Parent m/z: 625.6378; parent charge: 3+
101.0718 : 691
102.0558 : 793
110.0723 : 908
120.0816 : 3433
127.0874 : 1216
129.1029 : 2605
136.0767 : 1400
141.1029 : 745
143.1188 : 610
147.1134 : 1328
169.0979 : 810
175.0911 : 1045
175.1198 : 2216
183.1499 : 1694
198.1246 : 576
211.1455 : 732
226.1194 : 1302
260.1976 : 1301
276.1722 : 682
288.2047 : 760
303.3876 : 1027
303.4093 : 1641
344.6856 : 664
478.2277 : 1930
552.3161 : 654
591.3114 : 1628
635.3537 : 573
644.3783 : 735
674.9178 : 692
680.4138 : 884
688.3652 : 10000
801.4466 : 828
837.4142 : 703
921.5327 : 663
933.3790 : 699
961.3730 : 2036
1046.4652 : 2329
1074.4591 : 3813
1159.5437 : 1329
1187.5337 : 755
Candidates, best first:
1) AMQDSFTSAIIPLSTDR plus a sodium ion in place of a proton (+21.982 Da), site not determined: tentative, 40%
What each peak is:
Q immonium: 101.07
F immonium: 120.08
a_2: 175.09
y_1: 175.12
internal-IP-CO: 183.15
internal-IP: 211.15
y_6²⁺: 344.69
y_4: 478.23
y_5: 591.31
y_6: 688.37
y_7: 801.45
a_9: 933.38
b_9: 961.37
a_10: 1046.47
b_10: 1074.46
a_11: 1159.54
b_11: 1187.53

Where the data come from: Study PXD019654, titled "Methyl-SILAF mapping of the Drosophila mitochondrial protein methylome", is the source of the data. Sample species: Drosophila melanogaster. Proteolysis was carried out with trypsin. Tandem mass spectra were obtained by HCD.